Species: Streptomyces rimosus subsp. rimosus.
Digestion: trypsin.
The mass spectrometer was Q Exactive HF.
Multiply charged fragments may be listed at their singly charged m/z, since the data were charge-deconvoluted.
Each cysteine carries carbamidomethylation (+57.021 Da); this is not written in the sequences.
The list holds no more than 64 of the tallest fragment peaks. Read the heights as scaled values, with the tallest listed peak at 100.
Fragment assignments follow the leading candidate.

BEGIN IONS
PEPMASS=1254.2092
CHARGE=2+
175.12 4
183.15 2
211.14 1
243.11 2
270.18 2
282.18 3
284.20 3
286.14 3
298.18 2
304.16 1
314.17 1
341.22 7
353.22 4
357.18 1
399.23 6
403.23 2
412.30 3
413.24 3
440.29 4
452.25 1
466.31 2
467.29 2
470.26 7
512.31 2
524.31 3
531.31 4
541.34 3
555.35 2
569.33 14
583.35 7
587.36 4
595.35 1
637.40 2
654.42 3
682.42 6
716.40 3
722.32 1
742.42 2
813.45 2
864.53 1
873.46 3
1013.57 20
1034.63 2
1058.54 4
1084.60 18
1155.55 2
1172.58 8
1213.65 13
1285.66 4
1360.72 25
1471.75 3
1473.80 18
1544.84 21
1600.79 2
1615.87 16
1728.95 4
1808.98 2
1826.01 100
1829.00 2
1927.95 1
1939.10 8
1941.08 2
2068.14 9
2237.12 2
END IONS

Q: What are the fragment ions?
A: 175.12 = y1, 304.16 = y2, 403.23 = y3, 587.36 = y5, 716.40 = y6, 1013.57 = y9, 1084.60 = y10, 1213.65 = y11, 1360.72 = y12, 1473.80 = y13, 1544.84 = y14, 1615.87 = y15, 1728.95 = y16, 1826.01 = y17, 1939.10 = y18, 2068.14 = y19, 284.20 = b3, 341.22 = b4, 440.29 = b5, 569.33 = b6, 682.42 = b7, 1034.63 = b11, 1808.98 = y17-NH3, 412.30 = a5, 541.34 = a6, 654.42 = a7, 183.15 = LP-CO internal, 211.14 = LP internal, 270.18 = VLG internal, 282.18 = PIA internal, 286.14 = GVE internal, 298.18 = PTV internal, 314.17 = EAL internal, 353.22 = PIAA internal, 399.23 = LGVE internal, 413.24 = VEAL internal, 466.31 = PIAAL internal

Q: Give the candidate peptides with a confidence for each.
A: AVLGVELPIAALFEAPTVEALVER (prob. 0.99)

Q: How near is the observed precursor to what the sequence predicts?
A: -0.3 ppm, based on a calculated m/z of 1254.2096.

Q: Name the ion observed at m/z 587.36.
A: You are looking at y5 at m/z 587.36, which corresponds to the last 5 residues (ALVER), charge 1+.

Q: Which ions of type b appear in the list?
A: b3, b4, b5, b6, b7 and b11.